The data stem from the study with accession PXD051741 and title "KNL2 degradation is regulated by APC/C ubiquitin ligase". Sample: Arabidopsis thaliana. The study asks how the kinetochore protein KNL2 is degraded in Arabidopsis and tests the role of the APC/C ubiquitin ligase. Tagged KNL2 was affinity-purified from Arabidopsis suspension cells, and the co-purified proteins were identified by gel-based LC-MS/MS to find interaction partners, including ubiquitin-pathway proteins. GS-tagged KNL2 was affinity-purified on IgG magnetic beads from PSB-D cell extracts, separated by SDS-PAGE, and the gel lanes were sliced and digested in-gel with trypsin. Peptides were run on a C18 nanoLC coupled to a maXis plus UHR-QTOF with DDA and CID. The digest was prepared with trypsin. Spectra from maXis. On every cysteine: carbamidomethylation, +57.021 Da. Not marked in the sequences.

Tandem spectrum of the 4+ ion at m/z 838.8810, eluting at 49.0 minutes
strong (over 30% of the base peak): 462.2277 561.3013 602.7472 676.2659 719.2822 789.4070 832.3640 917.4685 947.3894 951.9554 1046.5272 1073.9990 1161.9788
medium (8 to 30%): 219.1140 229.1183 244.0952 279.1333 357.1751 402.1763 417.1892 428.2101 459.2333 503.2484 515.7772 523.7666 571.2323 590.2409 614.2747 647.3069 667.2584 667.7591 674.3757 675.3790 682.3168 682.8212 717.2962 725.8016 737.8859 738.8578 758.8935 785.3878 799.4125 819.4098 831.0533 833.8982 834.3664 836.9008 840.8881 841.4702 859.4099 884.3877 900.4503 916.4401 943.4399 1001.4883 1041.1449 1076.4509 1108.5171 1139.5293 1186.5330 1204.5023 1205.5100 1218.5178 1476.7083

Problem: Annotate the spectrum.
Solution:
462.2277 → y4+
561.3013 → y5+
674.3757 → y6+
789.4070 → y7+
917.4685 → y8+
459.2333 → y8++
515.7772 → y9++
859.4099 → y15++
916.4401 → y16++
951.9554 → y17++
1001.4883 → y18++
1139.5293 → y20++
590.2409 → b5+
719.2822 → b6+
832.3640 → b7+
947.3894 → b8+
1204.5023 → b10+
602.7472 → b10++
676.2659 → b11++
725.8016 → b12++
1161.9788 → b20++
1218.5178 → b21++
900.4503 → y8-NH3+
943.4399 → y17-NH3++
667.2584 → b11-H2O++
667.7591 → b11-NH3++
717.2962 → b12-NH3++
834.3664 → parent-H2O++++
229.1183 → int(LD)
357.1751 → int(LDQ)
428.2101 → int(ALQD)
1205.5100 → b10+ isotope

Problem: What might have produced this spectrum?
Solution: HGM[Oxidation]TFELDQEM[Oxidation]VANDEDKEALQDIVNNSK, probability 0.99

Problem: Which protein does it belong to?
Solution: 26S proteasome non-ATPase regulatory subunit 2 homolog B (RPN1B, Q6XJG8), residues 296 to 324 (not unique: other genes encoding it, 2).

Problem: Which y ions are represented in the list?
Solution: y4, y5, y6, y7, y8, y9, y15, y16, y17, y18 and y20.